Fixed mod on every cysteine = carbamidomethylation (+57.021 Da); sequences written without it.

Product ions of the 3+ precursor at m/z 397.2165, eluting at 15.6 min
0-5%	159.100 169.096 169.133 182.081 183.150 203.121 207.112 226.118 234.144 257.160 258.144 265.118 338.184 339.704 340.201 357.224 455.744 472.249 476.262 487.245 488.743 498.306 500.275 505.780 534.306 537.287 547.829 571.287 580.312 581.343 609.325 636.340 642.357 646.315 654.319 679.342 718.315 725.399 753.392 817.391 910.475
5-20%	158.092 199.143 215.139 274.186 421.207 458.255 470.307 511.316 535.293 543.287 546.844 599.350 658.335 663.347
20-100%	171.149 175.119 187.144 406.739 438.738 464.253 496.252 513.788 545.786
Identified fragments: y1 +R 175.119; y2 +V 274.186; y4 +IM[Oxidation] 534.306; y5 +E 663.347; y7²⁺ +GR 438.738; y8²⁺ +D 496.252; y9²⁺ +V 545.786; b2 +VV 199.143; y1-NH3 158.092; y2-NH3 257.160; y3-CH4SO 357.224; y4-CH4SO 470.307; y5-CH4SO 599.350; y5-NH3 646.315; y7-CH4SO²⁺ 406.739; y8-CH4SO²⁺ 464.253; y8-H2O²⁺ 487.245; y9-CH4SO²⁺ 513.788; a2 171.149
Candidate sequences:
1) VVDGREIM[Oxidation]VR (confidence 99%)
Modifications: oxidation on M8; Share of listed intensity explained: 73%; Cleavages seen: 7 of 9; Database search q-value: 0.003; Observed mass: 1188.628 Da; Stretches of unproven order: G4-R5, I7-M8

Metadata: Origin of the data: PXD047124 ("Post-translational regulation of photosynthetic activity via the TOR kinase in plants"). Biological source: Nicotiana benthamiana. Recorded for this sample: material: leaf. enzyme=trypsin. MS/MS on Q Exactive, fragmentation by HCD.